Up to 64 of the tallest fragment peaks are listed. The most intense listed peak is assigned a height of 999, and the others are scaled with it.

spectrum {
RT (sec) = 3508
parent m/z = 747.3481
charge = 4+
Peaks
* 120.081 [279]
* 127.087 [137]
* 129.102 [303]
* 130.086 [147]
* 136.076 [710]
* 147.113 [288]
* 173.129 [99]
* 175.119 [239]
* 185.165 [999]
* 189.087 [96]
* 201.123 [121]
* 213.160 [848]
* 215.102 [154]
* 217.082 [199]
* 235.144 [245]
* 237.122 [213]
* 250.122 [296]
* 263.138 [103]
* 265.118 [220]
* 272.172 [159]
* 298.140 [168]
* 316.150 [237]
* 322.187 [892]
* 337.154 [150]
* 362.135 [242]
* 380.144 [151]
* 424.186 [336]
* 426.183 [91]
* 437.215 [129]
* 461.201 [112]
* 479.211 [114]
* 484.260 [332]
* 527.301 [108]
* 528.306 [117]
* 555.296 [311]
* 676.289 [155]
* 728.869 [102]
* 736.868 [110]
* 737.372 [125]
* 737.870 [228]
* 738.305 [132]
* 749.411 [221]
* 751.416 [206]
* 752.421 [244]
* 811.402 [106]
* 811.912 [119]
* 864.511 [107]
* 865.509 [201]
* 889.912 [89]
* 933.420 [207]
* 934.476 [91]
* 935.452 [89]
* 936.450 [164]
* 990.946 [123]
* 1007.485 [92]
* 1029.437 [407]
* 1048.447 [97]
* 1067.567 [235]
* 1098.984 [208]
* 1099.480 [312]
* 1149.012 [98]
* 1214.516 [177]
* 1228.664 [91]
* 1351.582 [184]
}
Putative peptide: VLVDTYVTDDSGTGIVHNAPGHGEDDFR
Est. probability: 0.99
Modified residues: none
Formula: C128H192N36O47
Matched intensity: 62%
Backbone bonds with an ion: 14 of 27
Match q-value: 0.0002
Taxon: Salpingoeca rosetta
Stretches of unproven order: V1-L2, V3-T5, Y6-V7, G12-V16, N18-A19, P20-H22, G23-D25
Peak identities: 185.165 is a2; 322.187 is y2; 213.160 is b2; 136.076 is imm(Y); 1029.437 is y9; 1099.480 is y21^2 isotope; 120.081 is imm(F); 235.144 is internal YV-CO; 362.135 is internal DTY-H2O; 175.119 is y1; 316.150 is internal VDT; 265.118 is internal TY; 237.122 is internal TY-CO; 1098.984 is y21^2; 933.420 is y18^2; 217.082 is internal DT; 1351.582 is y12; 1214.516 is y11; 298.140 is internal VDT-H2O; 676.289 is y12^2; 215.102 is internal VD; 380.144 is internal DTY; 738.305 is y6; 437.215 is y3; 990.946 is y19^2; 201.123 is internal VT; 528.306 is b5; 479.211 is internal VDTY; 263.138 is internal YV; 173.129 is internal VT-CO; 1048.447 is y20^2; 189.087 is internal DT-CO; 935.452 is b18-NH3^2; 889.912 is y17^2

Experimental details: Enzyme used for proteolysis: trypsin.